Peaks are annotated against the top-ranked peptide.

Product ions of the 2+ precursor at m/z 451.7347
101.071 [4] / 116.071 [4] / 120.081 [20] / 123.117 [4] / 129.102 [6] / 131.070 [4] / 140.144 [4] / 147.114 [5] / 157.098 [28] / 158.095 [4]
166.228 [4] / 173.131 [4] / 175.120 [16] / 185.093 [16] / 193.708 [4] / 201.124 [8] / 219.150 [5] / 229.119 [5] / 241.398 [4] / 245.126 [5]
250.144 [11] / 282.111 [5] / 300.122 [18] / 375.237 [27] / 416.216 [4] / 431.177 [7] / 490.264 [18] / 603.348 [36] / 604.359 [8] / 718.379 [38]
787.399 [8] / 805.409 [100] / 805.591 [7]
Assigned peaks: a2 157.10, y1-NH3 158.10, internal IS-CO 173.13, y1 175.12, b2 185.09, internal IS 201.12, internal DI 229.12, y2-NH3 245.13, b3-H2O 282.11, b3 300.12, y3 375.24, internal SDID 431.18, y4 490.26, y5 603.35, y6 718.38, y7-H2O 787.40, y7 805.41
Candidate sequences:
- PSDIDISR (99%)
PTMs: none
Theoretical neutral mass: 901.4505 Da
Matched intensity: 78%
Cleavages seen: 6 of 7
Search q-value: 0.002
Precursor neutral mass: 901.455 Da
Termini: one end was not made by the enzyme

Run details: The analysed material came from Saccharomyces cerevisiae. The peptides come from proteins digested with trypsin. Fragmentation technique: HCD.